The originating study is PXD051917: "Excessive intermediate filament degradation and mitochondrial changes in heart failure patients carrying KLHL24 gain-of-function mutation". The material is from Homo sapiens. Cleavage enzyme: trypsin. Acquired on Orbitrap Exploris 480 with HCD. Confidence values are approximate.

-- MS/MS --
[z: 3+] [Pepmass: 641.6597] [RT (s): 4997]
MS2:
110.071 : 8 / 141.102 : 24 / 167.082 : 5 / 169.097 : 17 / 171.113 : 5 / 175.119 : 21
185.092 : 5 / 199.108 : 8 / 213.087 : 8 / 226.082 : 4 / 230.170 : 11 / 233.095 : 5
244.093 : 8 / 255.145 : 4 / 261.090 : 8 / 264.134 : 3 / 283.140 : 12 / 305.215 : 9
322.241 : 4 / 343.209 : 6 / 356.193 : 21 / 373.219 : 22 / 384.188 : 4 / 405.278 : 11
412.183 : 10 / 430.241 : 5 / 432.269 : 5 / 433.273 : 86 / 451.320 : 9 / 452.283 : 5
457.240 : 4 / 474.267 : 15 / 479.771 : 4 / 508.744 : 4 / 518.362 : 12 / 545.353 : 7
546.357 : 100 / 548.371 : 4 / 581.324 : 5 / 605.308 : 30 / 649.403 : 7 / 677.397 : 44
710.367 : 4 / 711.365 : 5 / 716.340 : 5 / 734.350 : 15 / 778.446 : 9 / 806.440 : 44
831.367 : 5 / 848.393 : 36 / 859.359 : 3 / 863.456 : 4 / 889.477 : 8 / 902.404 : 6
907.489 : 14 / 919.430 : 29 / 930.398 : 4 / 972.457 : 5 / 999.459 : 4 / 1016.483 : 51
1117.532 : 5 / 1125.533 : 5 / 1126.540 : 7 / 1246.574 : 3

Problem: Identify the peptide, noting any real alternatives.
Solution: [TMTpro]-QLMETPANEMTPTR, secure, 99%

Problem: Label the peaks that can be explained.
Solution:
546.357: b2
433.273: b1
1016.483: y9
677.397: b3
806.440: b4
848.393: y7
605.308: y5
919.430: y8
141.102: internal PA-CO
373.219: y3
175.119: y1
356.193: y3-NH3
169.097: internal PA
474.267: y4
734.350: y6
907.489: b5
283.140: internal PAN
518.362: a2
405.278: a1
412.183: internal PANE
305.215: whole tag
778.446: a4
244.093: internal NE
199.108: internal TP
261.090: internal ME
889.477: b5-H2O
649.403: a3
902.404: y8-NH3
1117.532: y10
831.367: y7-NH3
171.113: internal TP-CO
233.095: internal MT
716.340: y6-H2O
999.459: y9-NH3
457.240: y4-NH3
226.082: internal NE-H2O
384.188: internal TPAN
508.744: y9++
1246.574: y11